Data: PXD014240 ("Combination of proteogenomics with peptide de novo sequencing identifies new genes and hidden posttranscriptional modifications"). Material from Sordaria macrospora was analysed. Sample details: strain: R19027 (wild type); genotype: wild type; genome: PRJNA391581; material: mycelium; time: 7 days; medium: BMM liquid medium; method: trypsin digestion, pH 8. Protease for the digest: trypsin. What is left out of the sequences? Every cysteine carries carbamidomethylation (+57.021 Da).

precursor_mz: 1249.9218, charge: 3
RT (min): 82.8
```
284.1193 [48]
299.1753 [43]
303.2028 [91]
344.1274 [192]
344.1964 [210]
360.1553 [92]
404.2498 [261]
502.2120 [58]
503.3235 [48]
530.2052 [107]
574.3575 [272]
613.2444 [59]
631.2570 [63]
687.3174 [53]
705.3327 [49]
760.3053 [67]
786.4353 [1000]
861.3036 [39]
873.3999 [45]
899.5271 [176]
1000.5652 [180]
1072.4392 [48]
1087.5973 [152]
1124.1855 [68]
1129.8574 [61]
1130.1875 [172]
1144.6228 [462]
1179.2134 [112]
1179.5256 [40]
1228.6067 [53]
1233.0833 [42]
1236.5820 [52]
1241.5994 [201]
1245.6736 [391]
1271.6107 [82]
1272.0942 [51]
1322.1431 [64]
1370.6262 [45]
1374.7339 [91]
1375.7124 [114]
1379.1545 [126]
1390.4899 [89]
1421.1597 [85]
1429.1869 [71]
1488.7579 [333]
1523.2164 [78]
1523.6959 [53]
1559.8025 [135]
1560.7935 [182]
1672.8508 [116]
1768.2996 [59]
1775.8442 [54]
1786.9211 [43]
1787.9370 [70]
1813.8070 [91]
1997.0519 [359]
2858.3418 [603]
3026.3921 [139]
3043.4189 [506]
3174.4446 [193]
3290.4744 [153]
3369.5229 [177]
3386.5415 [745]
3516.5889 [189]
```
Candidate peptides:
1. ITFPDMWTNTCCSHPLNLANETGSTLPDAVTGVK [secure]
Molecular formula: C161H251N43O54S3; Calculated mass: 3746.7379 Da; Error: +1.5 ppm; Intensity explained: 71%; From protein: isopentenyl-diphosphate Delta-isomerase (SMACR_04800, A0A8S9A3L4); Position in protein: 101-134; Taxon: Sordaria macrospora; Observed mass: 3746.744 Da; Order taken from the database: I1-F3, P4-M6, T8-H14, P15-L16, P27-D28, G32-K34
Peaks accounted for: y3 303.2028, int PDM 344.1274, b3-H2O 344.1964, int FPD 360.1553, y4 404.2498, y5 503.3235, int PDMW 530.2052, y6 574.3575, int PDMWT 631.2570, b6-H2O 687.3174, b6 705.3327, y8 786.4353, b7-H2O 873.3999, y9 899.5271, y10 1000.5652, y11 1087.5973, y12 1144.6228, y13 1245.6736, y14 1374.7339, y27^2+ 1429.1869, y15 1488.7579, y16 1559.8025, y16 M+1 1560.7935, y17 1672.8508, y18 1786.9211, y18 M+1 1787.9370, y20 1997.0519, y28-NH3 3026.3921, y28 3043.4189, b28 3174.4446, y31-NH3 3369.5229, y31 3386.5415, y32-NH3 3516.5889